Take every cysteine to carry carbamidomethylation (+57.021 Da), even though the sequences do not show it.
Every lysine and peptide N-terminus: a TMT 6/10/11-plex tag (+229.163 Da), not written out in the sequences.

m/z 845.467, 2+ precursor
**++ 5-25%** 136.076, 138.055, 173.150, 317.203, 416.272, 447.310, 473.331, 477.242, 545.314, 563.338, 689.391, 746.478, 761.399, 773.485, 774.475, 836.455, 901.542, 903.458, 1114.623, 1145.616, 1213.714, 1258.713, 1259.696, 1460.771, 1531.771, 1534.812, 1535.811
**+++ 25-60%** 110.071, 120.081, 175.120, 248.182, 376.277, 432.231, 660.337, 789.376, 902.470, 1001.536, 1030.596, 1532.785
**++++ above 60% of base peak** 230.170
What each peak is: 175.120 [y1] | 230.170 [tag ion] | 317.203 [b1] | 432.231 [b2] | 477.242 [y5] | 545.314 [b3] | 660.337 [b4] | 689.391 [y7] | 789.376 [b5] | 836.455 [parent-H2O++] | 901.542 [y9] | 902.470 [b6] | 1001.536 [b7] | 1030.596 [y10] | 1114.623 [b8] | 1145.616 [y11] | 1258.713 [y12]
Proposed sequence: SDIDEIVLVGGSTR [confident, 99%]
Modified residues: only the fixed ones
Elemental formula: C69[13C]4H125N18[15N]O26
Backbone bonds with an ion: 10 of 13
From protein: Endoplasmic reticulum chaperone BiP (HSPA5, P11021)
Protein positions: 354-367
Organism: Homo sapiens
Observed mass: 1688.919 Da

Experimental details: Organism: Homo sapiens. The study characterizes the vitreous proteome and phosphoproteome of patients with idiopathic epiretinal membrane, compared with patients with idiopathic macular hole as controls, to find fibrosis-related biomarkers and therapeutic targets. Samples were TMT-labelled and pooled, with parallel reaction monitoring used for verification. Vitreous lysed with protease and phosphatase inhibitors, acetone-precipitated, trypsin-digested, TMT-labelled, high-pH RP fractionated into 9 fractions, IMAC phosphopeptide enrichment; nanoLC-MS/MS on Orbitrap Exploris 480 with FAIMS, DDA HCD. Sample details: material: vitreous humor. Digestion was done with trypsin. The instrument in this experiment was Orbitrap Exploris 480; ions were fragmented by HCD.